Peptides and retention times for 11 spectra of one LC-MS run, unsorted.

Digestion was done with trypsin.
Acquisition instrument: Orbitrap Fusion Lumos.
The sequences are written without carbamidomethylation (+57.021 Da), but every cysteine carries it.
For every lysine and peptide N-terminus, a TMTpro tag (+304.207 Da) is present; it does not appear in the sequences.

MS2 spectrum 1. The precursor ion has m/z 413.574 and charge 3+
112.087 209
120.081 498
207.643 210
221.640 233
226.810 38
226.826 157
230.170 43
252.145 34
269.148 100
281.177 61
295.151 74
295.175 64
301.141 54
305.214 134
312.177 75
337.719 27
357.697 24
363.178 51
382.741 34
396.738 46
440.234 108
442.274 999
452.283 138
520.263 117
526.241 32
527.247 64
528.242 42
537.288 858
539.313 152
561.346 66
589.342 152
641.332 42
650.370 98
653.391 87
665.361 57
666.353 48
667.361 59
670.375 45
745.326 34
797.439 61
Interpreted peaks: immonium R-NH3 = 112.087 | immonium F = 120.081 | b1 2+ = 221.640 | y4 2+ = 269.148 | y2-NH3 = 295.151 | b2 2+ = 295.175 | whole tag = 305.214 | y2 = 312.177 | PQH internal = 363.178 | y3 = 440.234 | b1 = 442.274 | y4-NH3 = 520.263 | y4 = 537.288 | a2 = 561.346 | b2 = 589.342 | y5 = 650.370 | y6 = 797.439
ID: HFLPQHR (0.99)
tR = 35.1 min

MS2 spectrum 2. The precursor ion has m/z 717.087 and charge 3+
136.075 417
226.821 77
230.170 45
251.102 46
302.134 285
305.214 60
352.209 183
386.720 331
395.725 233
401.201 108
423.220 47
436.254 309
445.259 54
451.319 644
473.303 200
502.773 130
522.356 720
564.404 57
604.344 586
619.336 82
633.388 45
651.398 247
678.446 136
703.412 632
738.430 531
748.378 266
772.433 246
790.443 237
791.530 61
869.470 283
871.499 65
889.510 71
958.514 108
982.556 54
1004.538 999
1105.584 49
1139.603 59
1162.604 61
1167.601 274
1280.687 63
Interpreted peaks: whole tag = 305.214 | y1 = 451.319 | y2 = 564.404 | b4 = 619.336 | y3 = 678.446 | b5 = 748.378 | y4 = 791.530 | b7 = 958.514 | b8 = 1105.584 | b9 = 1162.604
ID: AAGDEPLFGPVLNIK (0.99)
tR = 86.6 min

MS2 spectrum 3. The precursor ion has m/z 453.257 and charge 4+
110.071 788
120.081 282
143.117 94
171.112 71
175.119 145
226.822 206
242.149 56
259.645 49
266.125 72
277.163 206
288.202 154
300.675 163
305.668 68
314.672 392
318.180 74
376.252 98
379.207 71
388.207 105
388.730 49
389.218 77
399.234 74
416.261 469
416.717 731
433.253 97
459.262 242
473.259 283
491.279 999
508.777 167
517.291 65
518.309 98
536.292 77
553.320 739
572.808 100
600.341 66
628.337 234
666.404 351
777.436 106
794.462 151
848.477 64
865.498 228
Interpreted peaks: immonium H = 110.071 | immonium F = 120.081 | GL-CO internal = 143.117 | GL internal = 171.112 | y1 = 175.119 | QL internal = 242.149 | HQ internal = 266.125 | y4 2+ = 277.163 | y2 = 288.202 | b3-H2O 2+ = 305.668 | b3 2+ = 314.672 | FGL internal = 318.180 | b1 = 376.252 | QLH internal = 379.207 | b4 2+ = 388.207 | y6-NH3 2+ = 389.218 | y3-NH3 = 399.234 | y3 = 416.261 | b5 2+ = 416.717 | y7 2+ = 433.253 | b6 2+ = 473.259 | b2 = 491.279 | b7 2+ = 508.777 | y9 2+ = 518.309 | y4-NH3 = 536.292 | y4 = 553.320 | b8 2+ = 572.808 | a3 = 600.341 | b3 = 628.337 | y5 = 666.404 | y6-NH3 = 777.436 | y6 = 794.462 | y7-NH3 = 848.477 | y7 = 865.498
ID: ADHFGLAQLHQLR (0.99)
tR = 59.1 min

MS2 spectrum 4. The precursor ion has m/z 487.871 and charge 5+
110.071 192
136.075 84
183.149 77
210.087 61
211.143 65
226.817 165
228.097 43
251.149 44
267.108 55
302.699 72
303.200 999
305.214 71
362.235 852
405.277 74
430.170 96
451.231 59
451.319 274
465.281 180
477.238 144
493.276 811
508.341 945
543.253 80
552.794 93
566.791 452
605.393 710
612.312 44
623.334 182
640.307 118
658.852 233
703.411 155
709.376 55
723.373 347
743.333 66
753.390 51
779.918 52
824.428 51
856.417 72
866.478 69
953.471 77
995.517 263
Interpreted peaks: immonium H = 110.071 | immonium Y = 136.075 | PL-CO internal = 183.149 | PL internal = 211.143 | HI internal = 251.149 | EH internal = 267.108 | y3 2+ = 303.200 | whole tag = 305.214 | b1 = 362.235 | YEH internal = 430.170 | EHIA internal = 451.231 | y1 = 451.319 | a2 = 465.281 | b2 = 493.276 | y2 = 508.341 | LYEH internal = 543.253 | b7 2+ = 566.791 | y3 = 605.393 | b8 2+ = 623.334 | PLYEH internal = 640.307 | b9 2+ = 658.852 | b4 = 703.411 | b10 2+ = 723.373 | PLYEHI internal = 753.390 | b11 2+ = 779.918 | b5 = 866.478 | b6 = 995.517
ID: GMPLYEHIAELNGTPGK (0.99)
tR = 73.8 min

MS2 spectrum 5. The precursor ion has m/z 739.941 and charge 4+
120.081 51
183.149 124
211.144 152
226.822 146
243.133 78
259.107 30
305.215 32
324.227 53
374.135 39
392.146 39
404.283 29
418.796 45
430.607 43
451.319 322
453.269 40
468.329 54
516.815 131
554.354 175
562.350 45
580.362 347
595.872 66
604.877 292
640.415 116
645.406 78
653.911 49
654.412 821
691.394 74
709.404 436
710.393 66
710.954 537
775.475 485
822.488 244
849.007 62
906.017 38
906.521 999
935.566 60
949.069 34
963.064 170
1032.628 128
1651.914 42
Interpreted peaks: immonium F = 120.081 | LP-CO internal = 183.149 | LP internal = 211.144 | IE internal = 243.133 | whole tag = 305.215 | LPL internal = 324.227 | EFD-H2O internal = 374.135 | EFD internal = 392.146 | b1 = 404.283 | b2 2+ = 418.796 | y1 = 451.319 | PLLE internal = 453.269 | b3 2+ = 468.329 | y6 2+ = 516.815 | b5 2+ = 554.354 | y2-H2O = 562.350 | y2 = 580.362 | b6-H2O 2+ = 595.872 | b6 2+ = 604.877 | b7-H2O 2+ = 645.406 | b7 2+ = 654.412 | y3-H2O = 691.394 | y3 = 709.404 | b8 2+ = 710.954 | b9 2+ = 775.475 | y4 = 822.488 | b10 2+ = 849.007 | b11 2+ = 906.521 | y5 = 935.566 | b12 2+ = 963.064 | y6 = 1032.628
ID: VKVGDTVIEFDLPLLEEK (0.99)
tR = 90.8 min

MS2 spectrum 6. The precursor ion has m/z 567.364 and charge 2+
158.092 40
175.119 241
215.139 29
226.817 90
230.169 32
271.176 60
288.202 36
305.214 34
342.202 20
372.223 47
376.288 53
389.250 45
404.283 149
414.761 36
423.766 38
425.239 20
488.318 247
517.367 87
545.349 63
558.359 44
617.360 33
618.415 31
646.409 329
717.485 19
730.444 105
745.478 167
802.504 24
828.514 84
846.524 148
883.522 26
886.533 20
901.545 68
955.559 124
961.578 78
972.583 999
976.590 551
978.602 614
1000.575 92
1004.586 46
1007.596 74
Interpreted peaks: y1-NH3 = 158.092 | y1 = 175.119 | y2-NH3 = 271.176 | y2 = 288.202 | whole tag = 305.214 | LEV internal = 342.202 | y3-NH3 = 372.223 | a1 = 376.288 | y3 = 389.250 | b1 = 404.283 | y4 = 488.318 | b2 = 517.367 | precursor-H2O 2+ = 558.359 | y5 = 617.360 | a3 = 618.415 | b3 = 646.409 | a4 = 717.485 | y6 = 730.444 | b4 = 745.478 | b5-H2O = 828.514 | b5 = 846.524
ID: VLEVTLR (0.99)
tR = 69.0 min

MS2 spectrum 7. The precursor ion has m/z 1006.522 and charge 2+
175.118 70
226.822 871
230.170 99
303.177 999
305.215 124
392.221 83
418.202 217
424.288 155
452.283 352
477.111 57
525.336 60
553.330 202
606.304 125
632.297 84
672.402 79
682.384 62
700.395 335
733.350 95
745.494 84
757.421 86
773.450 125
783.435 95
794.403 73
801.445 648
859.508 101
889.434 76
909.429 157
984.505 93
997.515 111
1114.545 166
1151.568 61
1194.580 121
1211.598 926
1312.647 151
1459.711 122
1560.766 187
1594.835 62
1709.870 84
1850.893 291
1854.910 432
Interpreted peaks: y1 = 175.118 | y2 = 303.177 | whole tag = 305.215 | y3 = 418.202 | a1 = 424.288 | b1 = 452.283 | a2 = 525.336 | b2 = 553.330 | y11 2+ = 606.304 | y5 = 632.297 | a3 = 672.402 | b3-H2O = 682.384 | b3 = 700.395 | y6 = 733.350 | a4 = 773.450 | b4-H2O = 783.435 | b4 = 801.445 | y8 = 889.434 | precursor-H2O 2+ = 997.515 | y10 = 1114.545 | y11-NH3 = 1194.580 | y11 = 1211.598 | y12 = 1312.647 | y13 = 1459.711 | y14 = 1560.766 | b12 = 1594.835 | b13 = 1709.870
ID: FTFTPPQGVTVDDQR (0.99)
tR = 73.4 min

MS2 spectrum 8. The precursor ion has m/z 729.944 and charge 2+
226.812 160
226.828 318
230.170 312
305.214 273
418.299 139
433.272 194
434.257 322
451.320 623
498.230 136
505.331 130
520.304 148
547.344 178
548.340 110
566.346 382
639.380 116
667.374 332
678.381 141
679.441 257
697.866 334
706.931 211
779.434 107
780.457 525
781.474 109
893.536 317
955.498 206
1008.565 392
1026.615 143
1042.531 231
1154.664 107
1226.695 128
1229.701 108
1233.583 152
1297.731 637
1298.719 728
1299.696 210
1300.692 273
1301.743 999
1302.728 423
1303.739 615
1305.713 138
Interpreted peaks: whole tag = 305.214 | b2 = 433.272 | y1 = 451.320 | b3 = 520.304 | y2-H2O = 548.340 | y2 = 566.346 | a4 = 639.380 | b4 = 667.374 | b5 = 780.457 | b6 = 893.536 | b7 = 1008.565 | y6 = 1026.615
ID: GASFIIDK (0.99)
tR = 69.4 min

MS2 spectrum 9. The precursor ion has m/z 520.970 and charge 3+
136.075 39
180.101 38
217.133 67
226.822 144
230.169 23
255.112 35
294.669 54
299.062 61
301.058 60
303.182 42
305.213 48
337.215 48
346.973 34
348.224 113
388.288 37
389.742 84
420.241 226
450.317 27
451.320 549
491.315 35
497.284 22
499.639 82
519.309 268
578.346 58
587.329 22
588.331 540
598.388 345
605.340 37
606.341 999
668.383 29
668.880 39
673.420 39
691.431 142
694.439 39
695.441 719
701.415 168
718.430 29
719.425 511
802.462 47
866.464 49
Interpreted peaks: whole tag = 305.213 | y3 2+ = 348.224 | b1 = 420.241 | y1 = 451.320 | a2 = 491.315 | precursor-CH4SO 3+ = 499.639 | b2 = 519.309 | a3 = 578.346 | b3-H2O = 588.331 | y2 = 598.388 | b3 = 606.341 | a4 = 691.431 | y3 = 695.441 | b4-H2O = 701.415 | b4 = 719.425 | b5-CH4SO = 802.462 | b5 = 866.464
ID: DVSIM[+15.9949]PFK (0.99)
tR = 68.8 min

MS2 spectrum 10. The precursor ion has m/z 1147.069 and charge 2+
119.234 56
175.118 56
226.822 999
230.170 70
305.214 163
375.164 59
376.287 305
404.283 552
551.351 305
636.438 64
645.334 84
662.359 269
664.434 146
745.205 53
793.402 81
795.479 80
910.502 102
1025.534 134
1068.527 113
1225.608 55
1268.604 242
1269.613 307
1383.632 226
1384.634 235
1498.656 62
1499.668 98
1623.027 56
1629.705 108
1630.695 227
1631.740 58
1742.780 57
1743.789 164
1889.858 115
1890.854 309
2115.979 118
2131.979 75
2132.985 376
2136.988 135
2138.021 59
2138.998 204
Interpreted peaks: y1 = 175.118 | whole tag = 305.214 | PNY internal = 375.164 | a1 = 376.287 | b1 = 404.283 | b2 = 551.351 | a3 = 636.438 | y5-NH3 = 645.334 | y5 = 662.359 | b3 = 664.434 | y6 = 793.402 | b4 = 795.479 | b5 = 910.502 | b6 = 1025.534 | y8 = 1068.527 | b8 = 1225.608 | y10 = 1268.604 | y10 M+1 = 1269.613 | y11 = 1383.632 | y11 M+1 = 1384.634 | y12 = 1498.656 | y12 M+1 = 1499.668 | y13 = 1629.705 | y14 = 1742.780 | y15 = 1889.858
ID: VFIMDDAEQFMPNYLR (0.99)
tR = 91.0 min

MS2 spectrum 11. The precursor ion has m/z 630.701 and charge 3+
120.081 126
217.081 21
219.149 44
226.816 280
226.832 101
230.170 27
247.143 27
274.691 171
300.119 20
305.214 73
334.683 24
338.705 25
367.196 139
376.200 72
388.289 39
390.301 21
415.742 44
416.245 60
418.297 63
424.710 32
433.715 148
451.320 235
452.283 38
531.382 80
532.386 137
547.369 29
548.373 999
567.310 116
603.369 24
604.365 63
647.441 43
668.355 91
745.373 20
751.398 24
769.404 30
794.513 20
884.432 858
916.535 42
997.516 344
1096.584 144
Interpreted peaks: immonium F = 120.081 | DT internal = 217.081 | VF-CO internal = 219.149 | VF internal = 247.143 | y2 2+ = 274.691 | whole tag = 305.214 | y1 = 451.320 | b1 = 452.283 | y2 = 548.373 | b2 = 567.310 | y3 = 647.441 | b3 = 668.355 | b4-H2O = 751.398 | b4 = 769.404 | y4 = 794.513 | b5 = 884.432 | b6 = 997.516 | b7 = 1096.584
ID: FDTTDLVFVPK (0.99)
tR = 85.8 min